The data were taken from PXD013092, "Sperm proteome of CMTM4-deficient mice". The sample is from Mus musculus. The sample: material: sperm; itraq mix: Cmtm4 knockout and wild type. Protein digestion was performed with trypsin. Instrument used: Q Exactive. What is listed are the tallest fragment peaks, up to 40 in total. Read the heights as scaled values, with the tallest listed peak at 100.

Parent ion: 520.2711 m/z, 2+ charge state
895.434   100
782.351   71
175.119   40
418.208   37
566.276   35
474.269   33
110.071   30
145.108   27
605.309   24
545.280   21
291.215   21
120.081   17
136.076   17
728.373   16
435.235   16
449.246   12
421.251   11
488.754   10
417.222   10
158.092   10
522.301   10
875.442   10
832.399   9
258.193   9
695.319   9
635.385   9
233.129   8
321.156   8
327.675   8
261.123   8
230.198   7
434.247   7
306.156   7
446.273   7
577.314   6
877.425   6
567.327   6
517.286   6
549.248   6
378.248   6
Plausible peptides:
#1 [iTRAQ4plex]-LSEMPYR | 99%
Bond coverage: 5 of 6
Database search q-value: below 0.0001
Protein: Calicin (Ccin, Q8CDE2)
Location: 310-316
Protein's organism: Mus musculus
Peak identities:
136.08  immonium Y
145.11  whole tag
158.09  y1-NH3
175.12  y1
230.20  a1
233.13  int PY-CO
258.19  b1
261.12  int PY
321.16  y2-NH3
417.22  y3-H2O
418.21  y3-NH3
435.24  y3
446.27  a3
474.27  b3
549.25  y4-NH3
566.28  y4
577.31  a4
605.31  b4
695.32  y5
782.35  y6